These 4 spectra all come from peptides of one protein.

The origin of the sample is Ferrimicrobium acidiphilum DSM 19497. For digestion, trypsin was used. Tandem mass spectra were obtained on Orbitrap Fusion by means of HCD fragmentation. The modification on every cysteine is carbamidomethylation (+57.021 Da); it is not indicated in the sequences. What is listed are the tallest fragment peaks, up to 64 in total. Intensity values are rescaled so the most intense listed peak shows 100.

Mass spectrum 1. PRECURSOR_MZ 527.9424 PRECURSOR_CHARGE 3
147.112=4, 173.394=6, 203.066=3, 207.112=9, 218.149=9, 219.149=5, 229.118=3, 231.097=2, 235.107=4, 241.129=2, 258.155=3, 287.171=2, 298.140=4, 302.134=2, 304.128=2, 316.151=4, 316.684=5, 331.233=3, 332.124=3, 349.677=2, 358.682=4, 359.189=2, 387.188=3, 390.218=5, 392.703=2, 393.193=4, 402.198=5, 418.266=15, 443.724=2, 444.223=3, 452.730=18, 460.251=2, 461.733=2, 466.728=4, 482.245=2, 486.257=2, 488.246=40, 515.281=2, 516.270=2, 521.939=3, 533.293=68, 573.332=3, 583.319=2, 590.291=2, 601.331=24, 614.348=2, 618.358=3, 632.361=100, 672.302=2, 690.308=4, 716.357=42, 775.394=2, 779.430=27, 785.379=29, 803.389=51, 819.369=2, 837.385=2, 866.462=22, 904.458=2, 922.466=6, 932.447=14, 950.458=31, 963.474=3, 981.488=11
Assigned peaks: y1 147.112 | internal DS 203.066 | internal SF-CO 207.112 | y2 218.149 | internal ID 229.118 | internal TE 231.097 | internal SF 235.107 | b2-NH3 241.129 | b2 258.155 | internal IDS-H2O 298.140 | internal VDS 302.134 | internal IDS 316.151 | y6++ 316.684 | y3 331.233 | b6-H2O++ 349.677 | b6++ 358.682 | internal DSLA 387.188 | y7++ 390.218 | b7-H2O++ 393.193 | b7++ 402.198 | y4 418.266 | a4 460.251 | b8-H2O++ 466.728 | y9-H2O++ 482.245 | b4 488.246 | y5-H2O 515.281 | y5-NH3 516.270 | prec-H2O+++ 521.939 | y5 533.293 | a5 573.332 | b5-H2O 583.319 | b5 601.331 | y6-H2O 614.348 | y6 632.361 | b6 716.357 | a7 775.394 | y7 779.430 | b7-H2O 785.379 | b7 803.389 | y8 866.462 | a8 922.466 | b8-H2O 932.447 | b8 950.458 | y9-H2O 963.474 | y9 981.488
Peptide candidates:
* TRTEIDSFVDSLAK | 99%

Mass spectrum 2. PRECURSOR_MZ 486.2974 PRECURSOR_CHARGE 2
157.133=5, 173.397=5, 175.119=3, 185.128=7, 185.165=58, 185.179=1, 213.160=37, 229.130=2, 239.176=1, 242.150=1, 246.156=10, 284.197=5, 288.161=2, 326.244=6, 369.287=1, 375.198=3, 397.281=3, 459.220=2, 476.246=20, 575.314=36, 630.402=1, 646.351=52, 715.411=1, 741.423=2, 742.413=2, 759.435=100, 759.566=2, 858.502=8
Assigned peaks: internal LA-CO 157.133 | y1 175.119 | internal LA 185.128 | a2 185.165 | b2 213.160 | y2-NH3 229.130 | y2 246.156 | internal VLA 284.197 | y5++ 288.161 | b3 326.244 | a4 369.287 | y3 375.198 | b4 397.281 | y4-NH3 459.220 | y4 476.246 | y5 575.314 | y6 646.351 | y7-H2O 741.423 | y7-NH3 742.413 | y7 759.435 | y8 858.502
Peptide candidates:
* LVLAVTEAR | 99%

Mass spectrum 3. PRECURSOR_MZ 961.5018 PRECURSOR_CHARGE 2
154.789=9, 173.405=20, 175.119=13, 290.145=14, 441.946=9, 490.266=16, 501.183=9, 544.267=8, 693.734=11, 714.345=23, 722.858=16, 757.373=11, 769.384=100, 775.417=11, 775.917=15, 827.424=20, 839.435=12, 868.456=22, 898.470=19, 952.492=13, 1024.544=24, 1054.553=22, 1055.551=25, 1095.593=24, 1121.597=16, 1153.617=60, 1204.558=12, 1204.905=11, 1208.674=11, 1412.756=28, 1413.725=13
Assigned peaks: y1 175.119 | y2 290.145 | b6 714.345 | y7 769.384 | y15++ 775.417 | y15++ isotope 775.917 | b7 827.424 | y16++ 839.435 | y8 868.456 | b8 898.470 | prec-H2O++ 952.492 | y10 1024.544 | b10 1054.553 | b10 isotope 1055.551 | y11 1095.593 | b11 1153.617 | y12 1208.674 | y14 1412.756
Peptide candidates:
* MLQHGFLAGVVPPGLDDR | 99%

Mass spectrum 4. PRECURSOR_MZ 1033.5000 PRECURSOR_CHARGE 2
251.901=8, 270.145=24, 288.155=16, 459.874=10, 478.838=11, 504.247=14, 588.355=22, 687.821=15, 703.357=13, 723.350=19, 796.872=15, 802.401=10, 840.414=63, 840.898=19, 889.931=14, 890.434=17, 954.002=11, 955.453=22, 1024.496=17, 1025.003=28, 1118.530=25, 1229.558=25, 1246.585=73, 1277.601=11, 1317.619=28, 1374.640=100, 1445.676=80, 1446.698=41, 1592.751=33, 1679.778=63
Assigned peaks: b3-H2O 270.145 | b3 288.155 | y6 588.355 | y14++ 687.821 | y15++ 723.350 | y16++ 796.872 | b9-H2O 802.401 | y18++ 889.931 | y18++ isotope 890.434 | y9 955.453 | prec-H2O++ 1024.496 | prec-NH3++ 1025.003 | y10 1118.530 | y12-NH3 1229.558 | y12 1246.585 | y13 1317.619 | y14 1374.640 | y15 1445.676 | y16 1592.751 | y17 1679.778
Peptide candidates:
* SSLVSFAGAGAYDHDLSAAAR | 99%

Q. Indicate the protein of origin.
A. Putative glycine dehydrogenase (Decarboxylating) subunit 1 (gcvPA, A0A0D8FYA5).

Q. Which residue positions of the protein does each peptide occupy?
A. SSLVSFAGAGAYDHDLSAAAR (68-88), MLQHGFLAGVVPPGLDDR (400-417), LVLAVTEAR (418-426), TRTEIDSFVDSLAK (427-440).

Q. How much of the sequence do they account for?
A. The sequence coverage is 62 of 443 residues, equal to 14%.